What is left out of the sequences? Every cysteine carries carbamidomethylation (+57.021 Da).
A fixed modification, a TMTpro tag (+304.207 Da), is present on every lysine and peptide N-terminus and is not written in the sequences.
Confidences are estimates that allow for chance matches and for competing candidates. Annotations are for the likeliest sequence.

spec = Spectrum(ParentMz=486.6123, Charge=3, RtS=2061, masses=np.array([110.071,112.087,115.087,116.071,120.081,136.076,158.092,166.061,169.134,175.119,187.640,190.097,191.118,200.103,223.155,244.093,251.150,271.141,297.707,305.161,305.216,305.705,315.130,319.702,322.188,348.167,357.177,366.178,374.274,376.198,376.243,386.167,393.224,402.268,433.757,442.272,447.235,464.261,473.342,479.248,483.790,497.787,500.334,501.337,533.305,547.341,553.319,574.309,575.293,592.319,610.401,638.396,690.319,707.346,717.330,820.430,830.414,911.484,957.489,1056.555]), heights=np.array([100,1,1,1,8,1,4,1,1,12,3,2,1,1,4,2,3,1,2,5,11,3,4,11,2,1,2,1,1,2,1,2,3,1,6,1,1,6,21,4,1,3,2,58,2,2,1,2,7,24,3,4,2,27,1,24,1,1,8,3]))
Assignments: [(175.119, "y1 +R"), (322.188, "y2 +F"), (393.224, "y3 +A"), (464.261, "y4 +A"), (592.319, "y5 +Q"), (707.346, "y6 +D"), (820.430, "y7 +L"), (957.489, "y8 +H"), (479.248, "y8^2"), (1056.555, "y9 +V"), (402.268, "b1 +P"), (501.337, "b2 +V"), (638.396, "b3 +H"), (319.702, "b3^2"), (376.243, "b4^2 +L"), (433.757, "b5^2 +D"), (497.787, "b6^2 +Q"), (533.305, "b7^2 +A"), (158.092, "y1-NH3"), (305.161, "y2-NH3"), (376.198, "y3-NH3"), (447.235, "y4-NH3"), (575.293, "y5-NH3"), (690.319, "y6-NH3"), (374.274, "a1"), (473.342, "a2"), (610.401, "a3"), (200.103, "internal QA"), (223.155, "internal HL-CO"), (244.093, "internal DQ"), (251.150, "internal HL"), (271.141, "internal QAA"), (315.130, "internal DQA"), (357.177, "internal LDQ"), (366.178, "internal HLD"), (386.167, "internal DQAA"), (110.071, "imm(H)"), (112.087, "imm(R-NH3)"), (120.081, "imm(F)"), (305.216, "cleaved tag")]
Top candidate: PVHLDQAAFR (prob. 99%)
Theoretical neutral mass: 1456.8111 Da
Precursor mass error: +2.7 ppm
Share of listed intensity explained: 93%
Cleavages seen: 9 of 9
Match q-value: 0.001
Measured neutral mass: 1456.815 Da
Order taken from the database: none

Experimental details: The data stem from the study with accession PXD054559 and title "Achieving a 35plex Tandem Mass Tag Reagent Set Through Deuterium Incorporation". Taxon: Homo sapiens. Conditions of this sample: material: cells. The peptides come from proteins digested with trypsin. Fragmentation = HCD.